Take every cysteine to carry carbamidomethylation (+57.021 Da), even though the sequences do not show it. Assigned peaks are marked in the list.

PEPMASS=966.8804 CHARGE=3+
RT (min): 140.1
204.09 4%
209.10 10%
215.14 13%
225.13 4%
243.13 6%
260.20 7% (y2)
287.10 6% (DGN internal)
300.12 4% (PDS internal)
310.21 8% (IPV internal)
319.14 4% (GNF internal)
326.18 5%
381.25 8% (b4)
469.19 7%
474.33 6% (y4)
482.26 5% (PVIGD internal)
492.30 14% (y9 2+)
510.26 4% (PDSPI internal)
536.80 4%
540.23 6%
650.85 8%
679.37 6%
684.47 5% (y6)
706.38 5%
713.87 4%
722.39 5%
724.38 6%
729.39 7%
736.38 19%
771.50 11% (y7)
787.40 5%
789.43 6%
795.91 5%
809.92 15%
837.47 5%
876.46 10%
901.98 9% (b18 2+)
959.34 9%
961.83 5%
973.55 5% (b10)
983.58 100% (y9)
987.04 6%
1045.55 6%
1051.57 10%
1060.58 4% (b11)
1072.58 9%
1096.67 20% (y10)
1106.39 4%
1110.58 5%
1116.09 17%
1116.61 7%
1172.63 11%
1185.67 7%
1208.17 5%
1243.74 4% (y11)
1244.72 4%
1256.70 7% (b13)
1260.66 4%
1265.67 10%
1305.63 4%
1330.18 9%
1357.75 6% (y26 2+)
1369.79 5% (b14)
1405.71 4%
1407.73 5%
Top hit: AIPVIGDGHISPVIDGNFLPDSPITLLK (0.90)
Modifications: none
Explained intensity: 45%
Backbone bonds with an ion: 13 of 27
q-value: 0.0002

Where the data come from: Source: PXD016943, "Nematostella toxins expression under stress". The sample was prepared from Nematostella vectensis. Three female polyps per tube frozen in liquid nitrogen, lysed in 8 M urea/400 mM ammonium bicarbonate, centrifuged, BCA assay; 10 µg protein analysed by LC-MS/MS on Q Exactive Plus, label-free quantification, technical triplicates. Recorded for this sample: material: whole polyps (3 females pooled); strain: North Carolina population; treatment: control (20 °C, normal conditions). The protease here was trypsin. The fragmentation method was HCD.